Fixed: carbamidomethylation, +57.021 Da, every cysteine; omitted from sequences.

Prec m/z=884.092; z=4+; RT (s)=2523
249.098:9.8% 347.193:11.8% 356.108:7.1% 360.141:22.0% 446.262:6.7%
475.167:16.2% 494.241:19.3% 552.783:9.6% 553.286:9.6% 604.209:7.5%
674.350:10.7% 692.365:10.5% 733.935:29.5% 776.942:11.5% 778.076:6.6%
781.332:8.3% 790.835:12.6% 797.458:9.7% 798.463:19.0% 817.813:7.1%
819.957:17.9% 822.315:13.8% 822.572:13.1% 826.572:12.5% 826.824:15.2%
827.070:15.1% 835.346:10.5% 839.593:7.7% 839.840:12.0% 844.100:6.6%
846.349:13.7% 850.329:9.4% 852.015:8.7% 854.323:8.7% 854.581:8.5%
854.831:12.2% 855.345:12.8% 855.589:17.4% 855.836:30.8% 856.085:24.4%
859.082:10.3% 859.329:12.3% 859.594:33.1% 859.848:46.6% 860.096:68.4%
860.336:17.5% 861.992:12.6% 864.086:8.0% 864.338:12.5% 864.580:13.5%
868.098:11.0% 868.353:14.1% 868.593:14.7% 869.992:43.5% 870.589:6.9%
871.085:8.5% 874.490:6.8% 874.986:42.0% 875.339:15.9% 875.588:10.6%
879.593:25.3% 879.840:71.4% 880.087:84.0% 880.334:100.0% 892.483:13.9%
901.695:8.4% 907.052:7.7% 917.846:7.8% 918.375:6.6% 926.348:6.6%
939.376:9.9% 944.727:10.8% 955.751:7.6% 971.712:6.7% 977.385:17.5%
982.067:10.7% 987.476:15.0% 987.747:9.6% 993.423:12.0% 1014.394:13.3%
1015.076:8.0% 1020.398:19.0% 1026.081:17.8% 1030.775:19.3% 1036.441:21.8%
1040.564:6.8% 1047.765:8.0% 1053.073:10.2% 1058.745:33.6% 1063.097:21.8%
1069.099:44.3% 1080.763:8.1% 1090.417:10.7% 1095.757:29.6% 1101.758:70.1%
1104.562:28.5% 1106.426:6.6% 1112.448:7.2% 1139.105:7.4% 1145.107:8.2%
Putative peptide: TEEDENDDEDHEHKDDKT[Phospho]S[Phospho]PDSIVM[Oxidation]VEAK
Estimated confidence: 90%
Mods: phosphorylation on T18, phosphorylation on S19 and oxidation on M25
Elemental formula: C135H211N37O68P2S
Share of listed intensity explained: 47%
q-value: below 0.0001
Residues the ladder does not order: T1-E2, D7-D10, H11-D16, K17-S19, P20-D21, S22-I23, V24-M25, E27-K29
Explained peaks: 347.19 (y3), 360.14 (b3), 446.26 (y4), 475.17 (b4), 552.78 (y10 2+), 553.29 (y10 2+ isotope), 604.21 (b5), 674.35 (y6-H2O), 692.37 (y6), 781.33 (y19 3+), 790.84 (y13 2+), 826.57 (y27 4+), 826.82 (y27 4+ isotope), 827.07 (y27 4+ 2nd isotope), 839.84 (y14-NH3 2+), 859.59 (parent-H3PO4 4+), 859.85 (parent-H3PO4 4+ isotope), 860.10 (parent-H3PO4 4+ 2nd isotope), 868.10 (parent-CH4SO 4+), 868.35 (parent-CH4SO 4+ isotope), 879.59 (parent-H2O 4+), 879.84 (parent-NH3 4+), 880.09 (parent-NH3 4+ isotope), 880.33 (parent-NH3 4+ 2nd isotope), 892.48 (y8), 939.38 (y23 3+), 977.39 (y24 3+), 1020.40 (y25 3+), 1040.56 (y10-CH4SO), 1058.75 (y26 3+), 1101.76 (y27 3+), 1104.56 (y10)

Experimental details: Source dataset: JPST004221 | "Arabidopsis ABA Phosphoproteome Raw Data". Organism of origin: Arabidopsis thaliana. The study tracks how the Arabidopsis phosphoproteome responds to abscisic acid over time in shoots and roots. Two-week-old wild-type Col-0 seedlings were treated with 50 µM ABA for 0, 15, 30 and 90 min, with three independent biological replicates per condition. Recorded for this sample: strain: Col-0; genotype: wild type; material: shoot; treatment: abscisic acid (ABA); dose: 50 µM; time: 90 min; extract: phosphopeptide enrichment (HAMMOC). Digestion was done with trypsin. Fragmentation: HCD; instrument: Q Exactive.